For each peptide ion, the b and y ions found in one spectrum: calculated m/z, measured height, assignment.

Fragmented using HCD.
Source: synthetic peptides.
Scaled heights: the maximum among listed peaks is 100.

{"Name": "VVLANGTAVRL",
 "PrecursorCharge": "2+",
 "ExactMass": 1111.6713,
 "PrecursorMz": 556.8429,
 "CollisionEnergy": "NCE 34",
 "mzs": [132.1019, 199.1441, 288.2030, 312.2282, 365.7140, 383.2653, 387.2714, 457.7745, 458.3085, 497.3082, 559.3562, 616.3777, 730.4206, 801.4577, 914.5418, 1013.6102],
 "intensities": [3, 100, 17, 25, 1, 4, 5, 1, 11, 1, 10, 29, 58, 73, 73, 4],
 "assignment": ["y1", "b2", "y2", "b3", "y7 2+", "b4", "y3", "y9 2+", "y4", "b5", "y5", "y6", "y7", "y8", "y9", "y10"]}

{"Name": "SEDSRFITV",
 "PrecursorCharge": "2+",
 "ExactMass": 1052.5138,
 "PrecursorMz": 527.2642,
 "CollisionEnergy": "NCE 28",
 "mzs": [118.0863, 217.0819, 219.1339, 288.1246, 332.1089, 332.2180, 361.6588, 418.2009, 419.1409, 468.7247, 479.2864, 483.7482, 575.2420, 635.3875, 722.3104, 722.4196, 835.3945, 837.4465, 936.4421, 966.4891],
 "intensities": [25, 50, 98, 1, 8, 1, 7, 4, 1, 17, 1, 1, 11, 3, 31, 15, 100, 95, 34, 2],
 "assignment": ["y1", "b2", "y2", "b5 2+", "b3", "y3", "b6 2+", "b7 2+", "b4", "b8 2+", "y4", "y8 2+", "b5", "y5", "b6", "y6", "b7", "y7", "b8", "y8"]}

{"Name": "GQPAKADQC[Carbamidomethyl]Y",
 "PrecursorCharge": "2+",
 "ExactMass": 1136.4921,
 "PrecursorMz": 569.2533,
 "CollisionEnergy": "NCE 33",
 "mzs": [182.0812, 186.0873, 342.1118, 354.1772, 398.7010, 470.1704, 476.7133, 482.2722, 656.2344, 784.3294, 796.3948, 855.3665, 952.4193, 956.4254],
 "intensities": [14, 39, 14, 1, 1, 3, 38, 1, 2, 13, 2, 10, 100, 1],
 "assignment": ["y1", "b2", "y2", "b4", "b8 2+", "y3", "y8 2+", "b5", "y5", "y6", "b8", "y7", "y8", "b9"]}

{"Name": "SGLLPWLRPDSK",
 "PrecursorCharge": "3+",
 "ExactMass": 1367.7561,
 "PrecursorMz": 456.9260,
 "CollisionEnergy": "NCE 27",
 "mzs": [145.0608, 147.1128, 234.1448, 258.1448, 301.6665, 349.1718, 358.2085, 371.2289, 446.2245, 451.2481, 468.2816, 499.7745, 556.3166, 602.3256, 612.8586, 641.3693, 654.3610, 715.4097, 901.4890, 998.5418, 1111.6259],
 "intensities": [6, 2, 21, 21, 1, 1, 1, 2, 2, 4, 1, 100, 26, 2, 3, 6, 1, 7, 7, 8, 1],
 "assignment": ["b2", "y1", "y2", "b3", "y5 2+", "y3", "y6 2+", "b4", "y4", "y7 2+", "b5", "y8 2+", "y9 2+", "y5", "y10 2+", "y11 2+", "b6", "y6", "y7", "y8", "y9"]}

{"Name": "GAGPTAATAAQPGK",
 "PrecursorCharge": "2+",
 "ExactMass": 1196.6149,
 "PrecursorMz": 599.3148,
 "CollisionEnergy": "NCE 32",
 "mzs": [129.0659, 147.1128, 186.0873, 204.1343, 283.1401, 301.1870, 384.1878, 429.2456, 455.2249, 500.2827, 506.7747, 535.2855, 571.3198, 627.3097, 672.3675, 743.4046, 769.3839, 814.4418, 897.4424, 915.4894, 1012.5422, 1069.5636],
 "intensities": [5, 8, 4, 11, 5, 100, 5, 6, 10, 10, 38, 11, 15, 2, 38, 55, 4, 28, 5, 16, 3, 3],
 "assignment": ["b2", "y1", "b3", "y2", "b4", "y3", "b5", "y4", "b6", "y5", "y11 2+", "y12 2+", "y6", "b8", "y7", "y8", "b10", "y9", "b11", "y10", "y11", "y12"]}

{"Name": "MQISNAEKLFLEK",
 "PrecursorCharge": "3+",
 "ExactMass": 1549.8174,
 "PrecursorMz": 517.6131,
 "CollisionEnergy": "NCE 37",
 "mzs": [147.1128, 260.1064, 276.1554, 373.1904, 389.2395, 389.2471, 489.2870, 536.3079, 546.3084, 574.2654, 589.8244, 645.3025, 646.3665, 649.3920, 710.3958, 777.4869, 902.4400, 906.5295, 977.5666, 1015.5241, 1091.6095, 1178.6416, 1291.7256],
 "intensities": [93, 100, 66, 8, 57, 57, 24, 78, 28, 2, 85, 3, 26, 72, 2, 51, 2, 37, 38, 9, 20, 45, 2],
 "assignment": ["y1", "b2", "y2", "b3", "y3", "y6 2+", "y8 2+", "y4", "y9 2+", "b5", "y10 2+", "b6", "y11 2+", "y5", "y12 2+", "y6", "b8", "y7", "y8", "b9", "y9", "y10", "y11"]}

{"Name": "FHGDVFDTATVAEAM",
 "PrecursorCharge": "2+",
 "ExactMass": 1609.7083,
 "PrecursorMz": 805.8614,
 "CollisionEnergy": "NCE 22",
 "mzs": [150.0583, 221.0954, 285.1346, 350.1380, 421.1751, 457.1830, 495.7194, 520.2435, 546.2433, 556.2514, 595.7775, 621.2913, 631.2960, 692.3284, 695.8173, 703.3198, 731.3359, 793.3760, 818.3468, 919.3945, 990.4316, 1055.4714, 1091.4792, 1190.5476, 1261.5848, 1390.6273, 1461.6644],
 "intensities": [17, 51, 2, 16, 26, 1, 2, 8, 14, 6, 27, 7, 66, 3, 100, 6, 49, 2, 7, 6, 18, 1, 19, 40, 27, 21, 4],
 "assignment": ["y1", "y2", "b2", "y3", "y4", "b4", "b9 2+", "y5", "b10 2+", "b5", "b11 2+", "y6", "b12 2+", "y7", "b13 2+", "b6", "b14 2+", "y8", "b7", "b8", "b9", "y10", "b10", "b11", "b12", "b13", "b14"]}

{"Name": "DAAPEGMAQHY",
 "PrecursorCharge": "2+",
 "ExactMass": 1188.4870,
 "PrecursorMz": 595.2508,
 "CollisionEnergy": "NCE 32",
 "mzs": [182.0812, 187.0713, 258.1085, 319.1401, 353.6525, 355.1612, 447.1987, 466.7002, 484.2038, 502.2187, 518.2358, 649.2762, 672.2657, 706.2977, 835.3403, 932.3931, 1003.4302],
 "intensities": [3, 100, 15, 36, 1, 2, 6, 100, 1, 7, 13, 5, 1, 46, 28, 53, 3],
 "assignment": ["y1", "b2", "b3", "y2", "y6 2+", "b4", "y3", "y8 2+", "b5", "y9 2+", "y4", "y5", "b7", "y6", "y7", "y8", "y9"]}

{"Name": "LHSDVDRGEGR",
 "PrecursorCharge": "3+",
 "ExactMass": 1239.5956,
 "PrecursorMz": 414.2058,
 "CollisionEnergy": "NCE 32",
 "mzs": [175.1190, 232.1404, 251.1503, 287.6564, 394.7041, 452.2176, 495.7336, 564.2631],
 "intensities": [32, 12, 25, 19, 42, 21, 100, 20],
 "assignment": ["y1", "y2", "b2", "y5 2+", "y7 2+", "y8 2+", "y9 2+", "y10 2+"]}

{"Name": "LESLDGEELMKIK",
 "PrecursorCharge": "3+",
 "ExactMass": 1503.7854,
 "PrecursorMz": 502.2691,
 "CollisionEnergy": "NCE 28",
 "mzs": [147.1128, 243.1339, 260.1969, 316.7118, 330.1660, 381.2331, 388.2918, 445.7544, 474.2652, 519.3323, 531.7786, 558.2770, 588.3207, 631.8367, 696.3580, 744.3410, 761.4590, 873.3836, 890.5016, 947.5230, 1062.5499, 1175.6340, 1245.6031],
 "intensities": [8, 30, 8, 2, 3, 1, 6, 1, 11, 10, 20, 1, 12, 100, 33, 2, 10, 1, 3, 12, 20, 1, 1],
 "assignment": ["y1", "b2", "y2", "y5 2+", "b3", "y6 2+", "y3", "y7 2+", "y8 2+", "y4", "y9 2+", "b5", "y10 2+", "y11 2+", "y12 2+", "b7", "y6", "b8", "y7", "y8", "y9", "y10", "b11"]}